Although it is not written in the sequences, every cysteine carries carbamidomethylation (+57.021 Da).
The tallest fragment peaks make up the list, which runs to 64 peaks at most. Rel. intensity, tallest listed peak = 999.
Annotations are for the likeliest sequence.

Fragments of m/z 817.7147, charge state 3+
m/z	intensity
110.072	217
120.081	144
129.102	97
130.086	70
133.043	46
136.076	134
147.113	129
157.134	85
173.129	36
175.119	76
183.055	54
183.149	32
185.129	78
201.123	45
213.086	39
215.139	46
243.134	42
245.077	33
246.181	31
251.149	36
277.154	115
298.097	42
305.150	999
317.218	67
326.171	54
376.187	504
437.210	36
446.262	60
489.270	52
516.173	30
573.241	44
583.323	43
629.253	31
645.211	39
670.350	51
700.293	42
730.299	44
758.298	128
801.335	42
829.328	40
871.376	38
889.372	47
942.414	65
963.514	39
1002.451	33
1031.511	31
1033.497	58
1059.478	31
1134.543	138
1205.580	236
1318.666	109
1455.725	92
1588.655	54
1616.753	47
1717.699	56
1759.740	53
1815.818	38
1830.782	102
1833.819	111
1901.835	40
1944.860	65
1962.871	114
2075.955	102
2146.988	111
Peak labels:
ion	m/z
imm. H	110.072
imm. F	120.081
y1-18	129.102
y1-17	130.086
imm. C(cam)	133.043
imm. Y	136.076
y1	147.113
int(LA-28)	157.134
int(LA)	185.129
int(LE-28)	215.139
int(LE)	243.134
y2	246.181
int(HL)	251.149
a2	277.154
int(CH)	298.097
b2	305.150
y3	317.218
b3	376.187
y4	446.262
b4	489.270
int(SMCH)	516.173
y5	583.323
y6	670.350
y9	1033.497
y10	1134.543
y11	1205.580
y12	1318.666
y13	1455.725
y16-18	1815.818
y16	1833.819
y17-18	1944.860
y17	1962.871
y18	2075.955
y19	2146.988
Rank 1: [Formyl]-YLALESMCHLATSEFSHEAVK, probability 90%
Modifications: formylation on the N-terminus
Formula: C107H163N27O35S2
Calculated mass: 2450.1246 Da
Bonds covered: 15 of 20
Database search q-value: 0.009
Observed mass: 2450.122 Da
Stretches of unproven order: Y1-L2, S6-C8, S13-F15

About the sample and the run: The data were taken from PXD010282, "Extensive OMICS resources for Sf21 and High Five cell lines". The study covers Spodoptera frugiperda and Trichoplusia ni. Experimental condition: strain: Sf21; material: cells; extract: tryptic peptides, high pH reversed-phase prefractionated; method: MaxQuant Andromeda peak list, HCD FTMS. enzyme=trypsin. Where isotope peaks gave a fragment's charge, it was converted to its singly charged m/z.